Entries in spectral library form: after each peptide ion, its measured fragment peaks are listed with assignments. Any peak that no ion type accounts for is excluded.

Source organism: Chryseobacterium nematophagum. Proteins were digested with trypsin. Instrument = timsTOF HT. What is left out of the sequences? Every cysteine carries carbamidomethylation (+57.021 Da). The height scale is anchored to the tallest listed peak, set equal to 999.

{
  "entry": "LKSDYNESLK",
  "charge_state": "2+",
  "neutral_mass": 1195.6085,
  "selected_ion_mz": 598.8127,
  "MZ": [242.190, 329.219, 347.228, 444.249, 494.189, 522.183, 589.806, 607.307, 753.378, 850.393, 868.405, 919.414, 937.431, 938.420, 955.436, 1083.532, 1196.616],
  "abundance": [21, 33, 36, 27, 18, 13, 104, 15, 151, 16, 116, 18, 65, 21, 999, 466, 698],
  "assignment": ["b2", "b3", "y3", "b4", "int. YNES", "int. DYNE", "precursor-18^2+", "b5", "y6", "b7", "y7", "b8-18", "b8", "y8-17", "y8", "y9", "precursor"]
}
ID confidence: high, 99%

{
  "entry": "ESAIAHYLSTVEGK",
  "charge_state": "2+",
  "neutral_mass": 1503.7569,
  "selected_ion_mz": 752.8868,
  "MZ": [288.119, 315.166, 472.241, 533.295, 552.789, 581.306, 591.288, 609.299, 620.323, 644.845, 733.408, 743.883, 744.362, 772.365, 867.437, 885.443, 896.475, 1015.525, 1033.537, 1055.516, 1104.567, 1154.600, 1217.657, 1301.629],
  "abundance": [182, 141, 193, 144, 358, 163, 159, 246, 329, 171, 298, 650, 157, 134, 92, 264, 580, 97, 999, 186, 603, 152, 146, 300],
  "assignment": ["b3", "y3-18", "b5", "y5", "y10^2+", "a6", "b6-18", "b6", "y6", "y12^2+", "y7", "precursor-18^2+", "precursor-17^2+", "b7", "b8-18", "b8", "y8", "y9-18", "y9", "b10-18", "y10", "b11-18", "y11", "b12"]
}
ID confidence: high, 99%